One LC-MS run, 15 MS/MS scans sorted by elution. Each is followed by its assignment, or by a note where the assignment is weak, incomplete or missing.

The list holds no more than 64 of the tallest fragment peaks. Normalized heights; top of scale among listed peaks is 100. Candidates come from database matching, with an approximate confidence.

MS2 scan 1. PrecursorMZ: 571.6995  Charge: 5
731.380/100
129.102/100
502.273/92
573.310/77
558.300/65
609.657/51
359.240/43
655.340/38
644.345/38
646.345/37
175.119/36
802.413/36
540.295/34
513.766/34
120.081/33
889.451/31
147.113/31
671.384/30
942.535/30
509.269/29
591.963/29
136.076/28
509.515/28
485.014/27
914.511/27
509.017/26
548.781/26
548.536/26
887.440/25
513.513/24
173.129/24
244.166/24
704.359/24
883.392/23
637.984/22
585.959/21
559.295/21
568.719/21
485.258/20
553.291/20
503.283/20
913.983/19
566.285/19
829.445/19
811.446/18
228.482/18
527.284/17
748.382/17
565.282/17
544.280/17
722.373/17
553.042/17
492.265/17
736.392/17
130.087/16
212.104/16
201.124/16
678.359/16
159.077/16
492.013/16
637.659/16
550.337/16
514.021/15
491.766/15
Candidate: GRSLGSLASLHPRPGEGPGHSASAAGAQAR via the M+2 peak
Match confidence: highly likely, 90%
Monoisotopic mass: 2851.4550 Da
Intensity explained: 47%
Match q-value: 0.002
Taxon: Homo sapiens
Interpreted peaks: internal AS 159.08; internal SL-CO 173.13; y_1 175.12; internal SL 201.12; internal GPG 212.10; y_5 502.27; b_11^2 540.30; b_6 558.30; y_6 573.31; y_19^3 591.96; b_19^3 609.66; y_20^3 637.66; y_7 644.35; b_20^3 655.34; b_7 671.38; y_22^3 704.36; y_8 731.38; y_9 802.41; b_9-H2O 811.45; b_9 829.45; y_19^2 887.44; y_10 889.45; b_19^2 913.98; b_10 942.54

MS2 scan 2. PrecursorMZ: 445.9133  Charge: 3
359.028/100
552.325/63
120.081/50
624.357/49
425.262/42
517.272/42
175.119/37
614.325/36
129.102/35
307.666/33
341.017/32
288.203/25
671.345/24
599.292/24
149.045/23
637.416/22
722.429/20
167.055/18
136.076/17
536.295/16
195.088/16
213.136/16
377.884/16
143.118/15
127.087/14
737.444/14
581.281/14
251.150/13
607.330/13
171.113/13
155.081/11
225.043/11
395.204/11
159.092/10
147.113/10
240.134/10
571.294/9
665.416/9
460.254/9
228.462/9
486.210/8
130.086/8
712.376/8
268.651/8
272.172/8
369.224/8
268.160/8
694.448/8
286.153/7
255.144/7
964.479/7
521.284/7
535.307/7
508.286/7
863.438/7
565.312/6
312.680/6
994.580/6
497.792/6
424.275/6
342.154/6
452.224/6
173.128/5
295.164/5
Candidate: FGHGSLLAQHLR
Match confidence: almost certain, 99%
Monoisotopic mass: 1334.7208 Da
Intensity explained: 36%
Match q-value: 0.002
Taxon: Homo sapiens
Interpreted peaks: Imm-F 120.08; y_1 175.12; y_3^2 213.14; y_4-NH3^2 268.65; y_2 288.20; y_5^2 312.68; b_3 342.15; y_6^2 369.22; y_10^3 377.88; internal HGSL 395.20; y_3 425.26; b_5 486.21; y_9^2 497.79; y_4-H2O 535.31; y_4-NH3 536.30; a_6 571.29; b_6-H2O 581.28; b_6 599.29; y_5-NH3 607.33; y_5 624.36; b_7 712.38; y_6 737.44; y_9 994.58

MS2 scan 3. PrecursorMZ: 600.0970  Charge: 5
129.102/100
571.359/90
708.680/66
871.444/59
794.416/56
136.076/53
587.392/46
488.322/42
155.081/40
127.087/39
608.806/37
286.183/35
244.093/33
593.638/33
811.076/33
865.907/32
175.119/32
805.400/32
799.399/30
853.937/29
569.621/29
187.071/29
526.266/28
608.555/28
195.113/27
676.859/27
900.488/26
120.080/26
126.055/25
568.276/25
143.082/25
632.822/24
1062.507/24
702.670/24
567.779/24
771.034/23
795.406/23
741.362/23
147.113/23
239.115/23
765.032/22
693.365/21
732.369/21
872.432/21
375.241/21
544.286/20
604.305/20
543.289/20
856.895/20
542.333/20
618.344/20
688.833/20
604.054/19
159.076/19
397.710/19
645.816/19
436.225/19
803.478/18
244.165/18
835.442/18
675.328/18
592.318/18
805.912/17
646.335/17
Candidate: no confident match

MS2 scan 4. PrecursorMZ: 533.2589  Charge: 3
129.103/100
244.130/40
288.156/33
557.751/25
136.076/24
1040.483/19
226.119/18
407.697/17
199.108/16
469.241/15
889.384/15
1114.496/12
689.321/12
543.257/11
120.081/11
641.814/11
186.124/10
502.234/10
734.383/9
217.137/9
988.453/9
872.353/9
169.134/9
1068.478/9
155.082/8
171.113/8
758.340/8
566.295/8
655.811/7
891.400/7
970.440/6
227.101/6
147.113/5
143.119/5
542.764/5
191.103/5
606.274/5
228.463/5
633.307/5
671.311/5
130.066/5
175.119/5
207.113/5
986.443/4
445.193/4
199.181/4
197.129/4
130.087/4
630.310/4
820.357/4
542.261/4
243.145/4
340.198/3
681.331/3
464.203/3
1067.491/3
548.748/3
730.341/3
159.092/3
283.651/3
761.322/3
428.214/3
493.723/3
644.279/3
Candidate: unknown

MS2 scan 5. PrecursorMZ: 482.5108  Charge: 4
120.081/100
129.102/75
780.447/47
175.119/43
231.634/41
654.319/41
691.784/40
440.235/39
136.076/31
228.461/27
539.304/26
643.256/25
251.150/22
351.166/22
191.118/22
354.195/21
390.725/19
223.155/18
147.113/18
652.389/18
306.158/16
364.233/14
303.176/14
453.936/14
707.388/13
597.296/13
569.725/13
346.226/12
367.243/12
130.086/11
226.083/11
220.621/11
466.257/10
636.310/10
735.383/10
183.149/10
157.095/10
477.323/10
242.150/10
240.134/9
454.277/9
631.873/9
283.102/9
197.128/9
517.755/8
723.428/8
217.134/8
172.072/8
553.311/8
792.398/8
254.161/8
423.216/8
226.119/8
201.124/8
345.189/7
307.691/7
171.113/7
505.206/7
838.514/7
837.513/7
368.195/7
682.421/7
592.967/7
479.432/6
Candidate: none found

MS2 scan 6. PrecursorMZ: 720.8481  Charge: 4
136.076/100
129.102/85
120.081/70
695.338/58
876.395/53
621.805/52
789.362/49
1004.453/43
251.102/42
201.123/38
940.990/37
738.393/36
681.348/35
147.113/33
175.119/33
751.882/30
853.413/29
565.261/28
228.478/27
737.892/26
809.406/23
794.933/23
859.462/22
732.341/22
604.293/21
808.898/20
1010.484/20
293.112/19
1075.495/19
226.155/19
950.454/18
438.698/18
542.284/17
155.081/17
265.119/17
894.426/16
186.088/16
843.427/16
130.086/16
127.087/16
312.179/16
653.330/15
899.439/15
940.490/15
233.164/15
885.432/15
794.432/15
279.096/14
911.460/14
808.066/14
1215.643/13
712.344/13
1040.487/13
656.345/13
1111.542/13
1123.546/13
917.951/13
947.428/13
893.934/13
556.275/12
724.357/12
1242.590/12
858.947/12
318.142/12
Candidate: ANMQHRYVELFLNSTAGASGGAYEHR via the M+1 peak
Match confidence: almost certain, 99%
Monoisotopic mass: 2878.3569 Da
Intensity explained: 49%
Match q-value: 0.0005
Taxon: Homo sapiens
Interpreted peaks: Imm-F 120.08; Imm-Y 136.08; y_1 175.12; b_2 186.09; internal YE-CO 265.12; internal YE 293.11; y_2 312.18; y_8^2 438.70; b_9^2 565.26; y_4 604.29; b_10^2 621.81; b_11^2 695.34; y_6 732.34; b_12^2 751.88; y_7 789.36; b_13^2 808.90; b_13^2 iso1 809.41; b_14-H2O^2 843.43; y_8 876.40; b_15-H2O^2 893.93; b_15-NH3^2 894.43; y_9 947.43; y_10 1004.45; y_11 1075.50; b_10 1242.59

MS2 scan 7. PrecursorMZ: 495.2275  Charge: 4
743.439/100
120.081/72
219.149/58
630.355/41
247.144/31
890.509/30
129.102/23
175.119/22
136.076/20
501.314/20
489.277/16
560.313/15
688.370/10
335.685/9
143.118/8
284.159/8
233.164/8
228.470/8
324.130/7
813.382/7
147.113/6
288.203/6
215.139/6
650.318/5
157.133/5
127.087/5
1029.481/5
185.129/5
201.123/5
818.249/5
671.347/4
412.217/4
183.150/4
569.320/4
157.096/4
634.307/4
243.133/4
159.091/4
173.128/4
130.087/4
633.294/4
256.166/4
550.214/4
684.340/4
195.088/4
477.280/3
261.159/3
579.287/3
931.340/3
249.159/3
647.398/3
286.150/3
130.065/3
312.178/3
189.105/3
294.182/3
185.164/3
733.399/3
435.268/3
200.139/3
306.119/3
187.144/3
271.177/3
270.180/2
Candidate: HGEPEEDIVGLQAFQER plus an aluminium ion in place of three protons (+23.958 Da), site not determined
Match confidence: about even, 40%
Interpreted peaks: Imm-F 120.08; y_1 175.12; b_2 195.09; y_2-H2O 286.15; b_3-H2O 306.12; b_3 324.13; y_4 579.29; y_5-NH3 633.29; y_5 650.32; b_7 818.25; b_8 931.34

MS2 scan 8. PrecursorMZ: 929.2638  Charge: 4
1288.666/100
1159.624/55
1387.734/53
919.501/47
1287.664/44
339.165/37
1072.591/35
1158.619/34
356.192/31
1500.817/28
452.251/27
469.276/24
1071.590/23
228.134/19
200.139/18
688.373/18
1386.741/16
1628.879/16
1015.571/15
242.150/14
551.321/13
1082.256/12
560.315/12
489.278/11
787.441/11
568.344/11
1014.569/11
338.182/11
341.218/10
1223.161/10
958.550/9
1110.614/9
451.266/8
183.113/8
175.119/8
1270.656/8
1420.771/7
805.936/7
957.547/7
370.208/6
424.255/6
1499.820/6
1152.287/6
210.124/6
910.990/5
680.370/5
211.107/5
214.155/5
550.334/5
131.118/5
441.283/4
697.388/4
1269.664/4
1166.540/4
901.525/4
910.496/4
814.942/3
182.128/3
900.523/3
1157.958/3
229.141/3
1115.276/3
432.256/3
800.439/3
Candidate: LQQVPGLHPQAVPQPDVALHARPATSTVTGLGLSTR via the M+1 peak
Match confidence: about even, 60%
Interpreted peaks: y_1 175.12; a_2 214.16; internal GLG 228.13; b_2 242.15; internal GLGL 341.22; internal QQV 356.19; b_3 370.21; a_4 441.28; b_4-H2O 451.27; b_4-NH3 452.25; b_4 469.28; y_32^3 1082.26; y_22^2 1110.61; y_33^3 1115.28; y_34^3 1157.96; y_24^2 1223.16; y_28^2 1420.77; y_15-NH3 1499.82; y_15-NH3 iso1 1500.82

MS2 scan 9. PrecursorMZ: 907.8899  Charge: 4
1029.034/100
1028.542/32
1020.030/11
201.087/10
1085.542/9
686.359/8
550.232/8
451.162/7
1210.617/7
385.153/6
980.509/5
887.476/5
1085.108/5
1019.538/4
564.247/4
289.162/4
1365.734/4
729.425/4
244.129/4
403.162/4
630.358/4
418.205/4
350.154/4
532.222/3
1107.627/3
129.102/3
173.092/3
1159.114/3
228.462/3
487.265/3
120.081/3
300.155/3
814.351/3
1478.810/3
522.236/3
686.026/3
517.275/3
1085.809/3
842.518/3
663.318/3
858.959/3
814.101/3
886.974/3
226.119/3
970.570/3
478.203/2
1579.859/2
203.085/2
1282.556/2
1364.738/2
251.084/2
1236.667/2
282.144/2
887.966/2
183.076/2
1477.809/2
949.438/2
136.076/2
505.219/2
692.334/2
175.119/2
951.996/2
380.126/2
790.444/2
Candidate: GVSMPPNSYMPGYSHWYSSPHQDTMQRPQMM via the M+1 peak
Match confidence: about even, 55%
Interpreted peaks: a_2 129.10; Imm-Y 136.08; b_3-H2O 226.12; b_3 244.13; y_27^3 1085.11; y_21^2 1282.56

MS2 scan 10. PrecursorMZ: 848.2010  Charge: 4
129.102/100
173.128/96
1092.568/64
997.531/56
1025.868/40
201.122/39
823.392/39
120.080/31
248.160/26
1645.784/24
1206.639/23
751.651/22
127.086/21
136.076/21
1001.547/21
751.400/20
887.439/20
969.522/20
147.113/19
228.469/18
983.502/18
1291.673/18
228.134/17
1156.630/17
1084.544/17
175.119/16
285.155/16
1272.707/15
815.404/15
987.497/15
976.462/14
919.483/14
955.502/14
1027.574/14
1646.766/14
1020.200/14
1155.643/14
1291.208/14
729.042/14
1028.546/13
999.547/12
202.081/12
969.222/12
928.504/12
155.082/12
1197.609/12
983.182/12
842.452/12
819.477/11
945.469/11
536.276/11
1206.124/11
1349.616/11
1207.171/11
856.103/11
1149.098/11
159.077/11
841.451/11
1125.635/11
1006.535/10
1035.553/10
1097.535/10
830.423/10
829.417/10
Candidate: SIEGPPNLGINLPLSIKPATQNSANQNKEDTK via the M+1 peak
Match confidence: about even, 45%
Other contenders: SIEGPPNLGIN(deam)LPLSIKPATQNSANQNKEDTK (less likely, 25%); SIEGPPN(deam)LGINLPLSIKPATQNSANQNKEDTK (less likely, 20%)
A deamidated peptide is hard to tell from a heavier isotope of the unmodified one.
Taxon: Homo sapiens
Interpreted peaks for the leading candidate: y_1-H2O 129.10; y_1 147.11; a_2 173.13; b_2 201.12; y_2 248.16; internal NLG 285.16; y_15^2 823.39; y_16^2 887.44; y_8 976.46; y_18^2 987.50; y_28^3 1001.55; b_11 1092.57; y_21^2 1149.10; y_22-NH3^2 1197.61; y_22^2 1206.12; b_24^2 1207.17; y_24^2 1291.21; y_15 1645.78

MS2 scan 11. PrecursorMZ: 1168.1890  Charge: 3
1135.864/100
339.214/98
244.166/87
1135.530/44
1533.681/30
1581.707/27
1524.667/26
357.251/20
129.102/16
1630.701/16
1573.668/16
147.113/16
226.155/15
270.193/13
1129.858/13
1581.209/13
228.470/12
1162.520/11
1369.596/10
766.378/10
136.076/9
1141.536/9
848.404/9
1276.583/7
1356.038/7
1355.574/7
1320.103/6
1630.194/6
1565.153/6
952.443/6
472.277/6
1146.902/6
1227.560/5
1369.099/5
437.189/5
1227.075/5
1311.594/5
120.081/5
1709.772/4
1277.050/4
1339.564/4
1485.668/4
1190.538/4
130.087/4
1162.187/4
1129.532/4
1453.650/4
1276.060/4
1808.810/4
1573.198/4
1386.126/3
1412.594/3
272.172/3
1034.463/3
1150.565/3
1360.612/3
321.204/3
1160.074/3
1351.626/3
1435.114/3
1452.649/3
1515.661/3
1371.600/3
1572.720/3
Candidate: RLS(ph)PPSSSAASSYSFSDLNSTRGDADMYDLPK
Match confidence: highly likely, 90%
Monoisotopic mass: 3501.5396 Da
Intensity explained: 84%
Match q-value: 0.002
Taxon: Homo sapiens
Interpreted peaks: Imm-F 120.08; y_1-H2O 129.10; y_1-NH3 130.09; Imm-Y 136.08; y_1 147.11; y_2-H2O 226.16; y_2 244.17; b_2 270.19; b_3-H3PO4 339.21; y_3 357.25; b_3 437.19; y_4 472.28; y_6 766.38; y_15^2 848.40; y_8 952.44; b_10 1034.46; precursor-H3PO4^3 1135.53; precursor-H3PO4^3 iso1 1135.86; precursor-H2O^3 1162.19; precursor-NH3^3 1162.52; b_12-H2O 1190.54; b_24-H3PO4^2 1227.08; b_24^2 1276.06; b_25^2 1311.59; b_26-H3PO4^2 1320.10; b_26^2 1369.10; b_26^2 iso1 1369.60; b_13 1371.60; b_29-H3PO4^2 1524.67; y_29^2 1533.68; b_29-NH3^2 1565.15; b_29^2 1573.67; b_30-H3PO4^2 1581.21; b_30-H3PO4^2 iso1 1581.71; b_30^2 1630.19; b_30^2 iso1 1630.70; b_17-H3PO4 1709.77

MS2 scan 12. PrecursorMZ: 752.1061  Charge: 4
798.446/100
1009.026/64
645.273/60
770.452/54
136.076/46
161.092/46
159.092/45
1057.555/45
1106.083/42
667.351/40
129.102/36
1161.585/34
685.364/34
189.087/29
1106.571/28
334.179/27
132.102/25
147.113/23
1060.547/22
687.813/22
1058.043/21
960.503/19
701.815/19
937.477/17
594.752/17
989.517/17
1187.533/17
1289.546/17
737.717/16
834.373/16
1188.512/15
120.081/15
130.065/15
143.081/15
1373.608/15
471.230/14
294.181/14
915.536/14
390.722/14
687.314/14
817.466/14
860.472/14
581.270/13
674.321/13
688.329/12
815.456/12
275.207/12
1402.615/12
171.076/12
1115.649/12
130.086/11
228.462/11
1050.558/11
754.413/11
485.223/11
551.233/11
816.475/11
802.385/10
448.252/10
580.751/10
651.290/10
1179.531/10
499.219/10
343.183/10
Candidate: unidentified

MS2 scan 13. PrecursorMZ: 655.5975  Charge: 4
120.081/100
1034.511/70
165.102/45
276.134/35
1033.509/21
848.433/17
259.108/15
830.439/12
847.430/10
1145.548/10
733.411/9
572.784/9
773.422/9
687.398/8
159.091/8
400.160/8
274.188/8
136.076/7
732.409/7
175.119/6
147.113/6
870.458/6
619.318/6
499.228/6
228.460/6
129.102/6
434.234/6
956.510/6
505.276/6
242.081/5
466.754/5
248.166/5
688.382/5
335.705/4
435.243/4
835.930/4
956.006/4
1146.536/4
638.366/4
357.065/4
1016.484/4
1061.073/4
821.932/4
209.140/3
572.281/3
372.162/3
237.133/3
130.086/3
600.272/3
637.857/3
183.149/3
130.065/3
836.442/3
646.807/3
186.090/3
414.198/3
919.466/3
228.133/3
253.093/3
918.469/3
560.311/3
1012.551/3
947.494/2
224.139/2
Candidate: FDHVPLAT(-h2o)PNGDVLIRDLNFEVR
Match confidence: less likely, 35%
Interpreted peaks: Imm-F 120.08; y_1 175.12; y_2 274.19; a_3 372.16; b_3 400.16; b_4 499.23; y_10^2 637.86; y_11^2 687.40; y_13^2 773.42; y_14-NH3^2 821.93; y_14^2 830.44; y_15-NH3^2 870.46; y_17-NH3^2 947.49; y_17^2 956.01; y_17^2 iso1 956.51; y_18^2 1012.55; y_19^2 1061.07

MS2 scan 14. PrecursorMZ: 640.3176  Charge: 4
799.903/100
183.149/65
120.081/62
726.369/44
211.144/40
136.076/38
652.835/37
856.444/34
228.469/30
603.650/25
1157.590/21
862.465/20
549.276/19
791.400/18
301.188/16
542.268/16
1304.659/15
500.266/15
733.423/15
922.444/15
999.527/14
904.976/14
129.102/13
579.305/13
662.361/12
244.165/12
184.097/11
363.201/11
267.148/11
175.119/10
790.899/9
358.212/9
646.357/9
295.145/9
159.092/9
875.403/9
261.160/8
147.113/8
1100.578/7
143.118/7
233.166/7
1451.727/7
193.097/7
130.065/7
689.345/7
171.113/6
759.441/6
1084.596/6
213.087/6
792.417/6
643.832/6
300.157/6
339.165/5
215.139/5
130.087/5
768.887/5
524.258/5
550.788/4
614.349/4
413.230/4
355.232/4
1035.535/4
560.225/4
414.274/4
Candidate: unassigned

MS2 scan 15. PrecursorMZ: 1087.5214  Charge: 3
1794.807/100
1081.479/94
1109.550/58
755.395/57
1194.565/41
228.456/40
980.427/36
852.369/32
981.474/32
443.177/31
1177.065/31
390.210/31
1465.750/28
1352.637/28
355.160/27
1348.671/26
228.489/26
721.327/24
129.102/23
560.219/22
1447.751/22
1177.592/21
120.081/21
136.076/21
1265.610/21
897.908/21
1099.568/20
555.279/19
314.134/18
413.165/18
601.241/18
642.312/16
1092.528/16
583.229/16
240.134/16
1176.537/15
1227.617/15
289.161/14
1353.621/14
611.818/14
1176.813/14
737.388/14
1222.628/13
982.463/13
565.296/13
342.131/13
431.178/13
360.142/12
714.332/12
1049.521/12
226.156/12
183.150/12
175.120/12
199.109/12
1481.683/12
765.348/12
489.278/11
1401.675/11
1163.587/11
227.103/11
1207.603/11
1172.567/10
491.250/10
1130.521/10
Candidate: LPGVASTEPEQLGSVPTDESAITQMCEVTGGR via the M+1 peak
Match confidence: almost certain, 98%
Monoisotopic mass: 3258.5384 Da
Intensity explained: 61%
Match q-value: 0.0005
Taxon: Homo sapiens
Interpreted peaks: y_1 175.12; a_2 183.15; internal PT 199.11; internal EP 227.10; y_3 289.16; internal PTD 314.13; internal PEQ 355.16; y_4 390.21; internal PTDE 443.18; y_5 489.28; y_7 721.33; b_8-H2O 737.39; b_8 755.40; y_8 852.37; y_17^2 897.91; y_9 980.43; b_10 981.47; y_10 1081.48; b_11-NH3 1092.53; b_11 1109.55; y_11-H2O 1176.54; y_11 1194.57; b_12 1222.63; y_12 1265.61; b_14-H2O 1348.67; y_13 1352.64; b_15-H2O 1447.75; b_15 1465.75; y_14 1481.68; y_17 1794.81

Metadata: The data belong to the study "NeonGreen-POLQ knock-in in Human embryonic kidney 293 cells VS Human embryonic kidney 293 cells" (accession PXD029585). Sample origin: Homo sapiens. The digesting enzyme was trypsin. Fragmentation was carried out by HCD, with Orbitrap Exploris 480 as the instrument.